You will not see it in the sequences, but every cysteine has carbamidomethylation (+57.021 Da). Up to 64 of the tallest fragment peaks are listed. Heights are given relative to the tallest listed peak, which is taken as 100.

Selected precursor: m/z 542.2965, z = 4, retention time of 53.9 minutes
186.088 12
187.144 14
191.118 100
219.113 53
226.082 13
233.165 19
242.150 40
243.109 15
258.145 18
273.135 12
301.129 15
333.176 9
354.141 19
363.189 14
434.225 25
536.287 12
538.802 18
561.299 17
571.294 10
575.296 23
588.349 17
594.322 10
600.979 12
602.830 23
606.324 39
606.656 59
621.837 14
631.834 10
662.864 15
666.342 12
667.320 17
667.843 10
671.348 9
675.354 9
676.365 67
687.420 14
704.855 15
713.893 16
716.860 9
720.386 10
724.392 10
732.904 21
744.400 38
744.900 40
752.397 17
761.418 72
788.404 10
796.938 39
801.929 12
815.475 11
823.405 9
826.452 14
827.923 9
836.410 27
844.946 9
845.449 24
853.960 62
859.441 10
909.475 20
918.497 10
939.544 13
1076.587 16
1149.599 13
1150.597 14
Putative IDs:
1. AFIQNAGLFQHLRVHTGEK: very high, 99%
Precursor error: +3.5 ppm; Explained intensity: 50%; From protein: Zinc finger and SCAN domain-containing protein 31 (ZSCAN31, Q96LW9); Position in protein: 359-377; Precursor neutral mass: 2165.157 Da; Order taken from the database: A1-F2, I3-Q4, R13-H15, G17-K19
What each peak is:
186.09: int. NA
191.12: a2
219.11: b2
242.15: int. IQ
243.11: int. QN
258.15: y2-H2O
333.18: y3
434.23: y4
538.80: y9^2+
594.32: y10-NH3^2+
602.83: y10^2+
676.37: y11^2+
724.39: y12-NH3^2+
732.90: y12^2+
761.42: y13^2+
796.94: y14^2+
826.45: y7
844.95: y15-H2O^2+
845.45: y15-NH3^2+
853.96: y15^2+
909.48: y16-NH3^2+
939.54: y8
1076.59: y9

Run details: Material from Homo sapiens was analysed. The study identifies SUMO-2 target proteins whose SUMOylation changes under replication stress in human cells. U2OS cells expressing His10-SUMO-2 were treated with hydroxyurea for 0, 2 or 24 hours, with parental U2OS cells as purification control, in five biological replicates; a site-specific approach mapped SUMO-2 acceptor lysines. Conditions of this sample: strain: U2OS; treatment: hydroxyurea; time: 24 h; extract: His10-SUMO-2 conjugate purification (denaturing). Protease used: trypsin. The data were collected using HCD fragmentation.